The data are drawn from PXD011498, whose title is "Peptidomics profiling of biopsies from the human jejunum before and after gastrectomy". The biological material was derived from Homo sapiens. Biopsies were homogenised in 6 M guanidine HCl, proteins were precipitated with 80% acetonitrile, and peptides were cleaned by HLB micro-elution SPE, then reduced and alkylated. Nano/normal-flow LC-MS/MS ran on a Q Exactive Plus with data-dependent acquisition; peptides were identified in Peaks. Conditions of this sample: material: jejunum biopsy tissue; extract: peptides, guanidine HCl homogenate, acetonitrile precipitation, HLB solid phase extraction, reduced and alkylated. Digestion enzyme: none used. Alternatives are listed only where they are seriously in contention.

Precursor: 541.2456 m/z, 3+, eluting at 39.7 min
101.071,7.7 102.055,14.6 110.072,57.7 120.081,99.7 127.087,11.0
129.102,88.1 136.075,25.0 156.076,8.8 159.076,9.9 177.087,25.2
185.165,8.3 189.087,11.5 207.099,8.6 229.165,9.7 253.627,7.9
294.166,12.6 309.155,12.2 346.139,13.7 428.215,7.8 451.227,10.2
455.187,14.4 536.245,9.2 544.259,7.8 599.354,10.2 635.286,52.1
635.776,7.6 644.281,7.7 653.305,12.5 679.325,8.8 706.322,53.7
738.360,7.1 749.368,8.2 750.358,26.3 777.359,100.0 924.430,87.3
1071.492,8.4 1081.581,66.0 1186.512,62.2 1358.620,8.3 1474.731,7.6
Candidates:
#1 RHPDEAAFFDTASTG (almost certain)
Modified residues: none
Theoretical neutral mass: 1620.7168 Da
Matched intensity: 63%
Bond coverage: 11 of 14
Protein's organism: Homo sapiens
Precursor neutral mass: 1620.715 Da
Order not shown by the fragments: R1-H2, P3-D4, T14-G15
Fragment annotation:
Imm-E: 102.055
Imm-H: 110.072
Imm-F: 120.081
y2-H2O: 159.076
y2: 177.087
int(ST): 189.087
b4 2+: 253.627
b2: 294.166
b9 2+: 536.245
b5: 635.286
b11-NH3 2+: 635.776
b11 2+: 644.281
b6: 706.322
a7: 749.368
b7: 777.359
b8: 924.430
b9: 1071.492
b10: 1186.512
b12: 1358.620